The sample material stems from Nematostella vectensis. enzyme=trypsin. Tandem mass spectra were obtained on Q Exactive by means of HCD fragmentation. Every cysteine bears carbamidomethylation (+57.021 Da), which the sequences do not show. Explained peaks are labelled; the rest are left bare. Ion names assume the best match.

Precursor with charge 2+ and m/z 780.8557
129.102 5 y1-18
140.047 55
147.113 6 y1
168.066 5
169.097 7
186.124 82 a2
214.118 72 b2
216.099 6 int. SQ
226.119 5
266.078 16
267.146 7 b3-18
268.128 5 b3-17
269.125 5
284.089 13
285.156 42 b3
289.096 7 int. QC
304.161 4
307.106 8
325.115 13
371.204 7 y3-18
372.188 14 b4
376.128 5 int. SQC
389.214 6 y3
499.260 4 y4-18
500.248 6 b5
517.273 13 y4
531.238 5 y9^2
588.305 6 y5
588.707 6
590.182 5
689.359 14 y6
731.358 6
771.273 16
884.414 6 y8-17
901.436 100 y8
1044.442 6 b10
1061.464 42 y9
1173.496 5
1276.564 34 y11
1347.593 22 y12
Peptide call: NVASQCPDTAQQNK
Confidence: 99%
Modifications: only the fixed ones; Precursor mass error: -1.9 ppm; Backbone bonds with an ion: 10 of 13; From protein: Talin (NEMVEDRAFT_v1g159935, A7RL15); Position in protein: 704-717; Organism: Nematostella vectensis; Order not shown by the fragments: N1-V2, P7-D8, Q12-N13